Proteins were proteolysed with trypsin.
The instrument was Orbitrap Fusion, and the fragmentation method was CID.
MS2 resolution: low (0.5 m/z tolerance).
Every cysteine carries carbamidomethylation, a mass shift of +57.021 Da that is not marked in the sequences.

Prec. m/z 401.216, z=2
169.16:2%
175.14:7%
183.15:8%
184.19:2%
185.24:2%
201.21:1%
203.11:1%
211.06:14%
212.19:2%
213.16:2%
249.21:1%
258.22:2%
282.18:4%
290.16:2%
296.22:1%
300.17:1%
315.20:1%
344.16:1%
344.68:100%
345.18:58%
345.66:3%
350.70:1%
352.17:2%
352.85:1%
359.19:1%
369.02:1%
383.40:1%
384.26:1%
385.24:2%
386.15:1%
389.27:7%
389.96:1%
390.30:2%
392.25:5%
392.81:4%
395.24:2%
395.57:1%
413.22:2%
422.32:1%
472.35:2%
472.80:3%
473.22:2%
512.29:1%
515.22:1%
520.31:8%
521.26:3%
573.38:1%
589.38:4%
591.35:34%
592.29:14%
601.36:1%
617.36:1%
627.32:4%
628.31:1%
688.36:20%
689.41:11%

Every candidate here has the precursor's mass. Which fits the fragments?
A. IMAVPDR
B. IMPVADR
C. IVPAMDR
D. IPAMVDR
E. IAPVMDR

Final answer: D, IPAMVDR.

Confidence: 0.99
Identified fragments: [(175.14, "y1"), (389.27, "y3"), (520.31, "y4"), (591.35, "y5"), (688.36, "y6"), (344.68, "y6^2"), (211.06, "b2"), (282.18, "b3"), (627.32, "b6"), (183.15, "a2"), (392.25, "precursor-18^2"), (521.26, "y4 isotope"), (592.29, "y5 isotope"), (628.31, "b6 isotope"), (689.41, "y6 isotope")]